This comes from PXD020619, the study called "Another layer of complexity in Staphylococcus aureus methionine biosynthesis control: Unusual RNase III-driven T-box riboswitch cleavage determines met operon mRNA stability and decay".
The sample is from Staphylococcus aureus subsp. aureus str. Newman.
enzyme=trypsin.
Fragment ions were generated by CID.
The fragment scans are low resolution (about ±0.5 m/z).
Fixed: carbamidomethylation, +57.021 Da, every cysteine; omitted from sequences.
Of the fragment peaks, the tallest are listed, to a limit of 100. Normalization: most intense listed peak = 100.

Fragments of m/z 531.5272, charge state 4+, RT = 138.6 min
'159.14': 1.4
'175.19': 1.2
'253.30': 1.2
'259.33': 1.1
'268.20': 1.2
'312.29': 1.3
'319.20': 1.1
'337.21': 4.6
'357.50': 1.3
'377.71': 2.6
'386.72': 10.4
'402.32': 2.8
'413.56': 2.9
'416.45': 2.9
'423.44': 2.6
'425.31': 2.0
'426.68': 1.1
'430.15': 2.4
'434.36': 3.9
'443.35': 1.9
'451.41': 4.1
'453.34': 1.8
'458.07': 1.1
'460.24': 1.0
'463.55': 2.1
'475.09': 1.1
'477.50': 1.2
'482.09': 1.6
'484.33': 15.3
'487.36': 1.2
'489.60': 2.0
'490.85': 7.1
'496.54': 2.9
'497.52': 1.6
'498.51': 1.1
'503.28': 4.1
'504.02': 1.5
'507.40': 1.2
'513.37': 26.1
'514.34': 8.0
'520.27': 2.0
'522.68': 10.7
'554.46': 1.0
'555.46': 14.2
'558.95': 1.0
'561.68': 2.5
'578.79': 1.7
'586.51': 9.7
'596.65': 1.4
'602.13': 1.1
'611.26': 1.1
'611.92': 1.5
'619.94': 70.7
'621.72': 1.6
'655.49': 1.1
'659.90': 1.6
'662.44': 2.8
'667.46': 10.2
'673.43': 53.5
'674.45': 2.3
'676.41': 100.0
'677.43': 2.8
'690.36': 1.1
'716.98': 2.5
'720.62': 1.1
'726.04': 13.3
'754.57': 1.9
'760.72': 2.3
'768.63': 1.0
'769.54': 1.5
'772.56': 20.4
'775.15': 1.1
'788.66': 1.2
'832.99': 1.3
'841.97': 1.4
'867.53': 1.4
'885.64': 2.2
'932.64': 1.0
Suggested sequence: HIDRDVIMEELVSYYLK
P(correct): 99%
Matched intensity: 75%
Protein: UPF0297 protein NWMN_1518 (NWMN_1518, A6QHF8)
Location: 66-82
Species: Staphylococcus aureus
Neutral mass: 2122.080 Da
Order not shown by the fragments: H1-M8, Y15-K17
Peak labels:
m/z 676.41: b11++
m/z 619.94: b10++
m/z 673.43: y5
m/z 513.37: b13+++
m/z 772.56: y6
m/z 484.33: b12+++
m/z 555.46: b9++
m/z 726.04: b12++
m/z 386.72: y6++
m/z 667.46: b11-H2O++
m/z 586.51: y4
m/z 490.85: b8++
m/z 423.44: y3
m/z 716.98: b12-H2O++
m/z 760.72: b13-H2O++
m/z 674.45: y5 isotope
m/z 885.64: y7